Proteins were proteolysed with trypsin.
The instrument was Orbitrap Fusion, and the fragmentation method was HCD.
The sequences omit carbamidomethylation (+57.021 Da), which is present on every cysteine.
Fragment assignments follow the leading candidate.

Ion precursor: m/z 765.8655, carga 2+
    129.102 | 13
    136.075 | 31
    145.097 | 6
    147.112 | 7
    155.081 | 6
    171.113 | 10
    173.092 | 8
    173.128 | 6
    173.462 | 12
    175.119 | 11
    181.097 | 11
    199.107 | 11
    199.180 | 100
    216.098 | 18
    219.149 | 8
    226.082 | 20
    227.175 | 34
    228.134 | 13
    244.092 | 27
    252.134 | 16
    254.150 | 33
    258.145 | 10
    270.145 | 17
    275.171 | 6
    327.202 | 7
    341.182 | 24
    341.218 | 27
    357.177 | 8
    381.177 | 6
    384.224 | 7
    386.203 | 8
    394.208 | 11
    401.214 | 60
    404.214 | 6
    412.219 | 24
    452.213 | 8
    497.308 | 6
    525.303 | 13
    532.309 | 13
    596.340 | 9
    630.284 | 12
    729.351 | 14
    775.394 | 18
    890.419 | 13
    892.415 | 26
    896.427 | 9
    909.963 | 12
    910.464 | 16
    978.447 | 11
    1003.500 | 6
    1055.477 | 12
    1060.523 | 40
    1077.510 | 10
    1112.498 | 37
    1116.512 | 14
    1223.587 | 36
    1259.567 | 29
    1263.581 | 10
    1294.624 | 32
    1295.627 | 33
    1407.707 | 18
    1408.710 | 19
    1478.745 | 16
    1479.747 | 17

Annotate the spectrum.
- y1, 175.12
- y3, 401.21
- y5, 630.28
- y6, 729.35
- y7, 892.42
- y8, 1055.48
- y9, 1112.50
- y10, 1259.57
- b2, 173.09
- b2-H2O, 155.08
- b3-H2O, 254.15
- a2, 145.10
- Imm-Y, 136.08

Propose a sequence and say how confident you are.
{"ATVFGYYVNDPER": "almost certain"}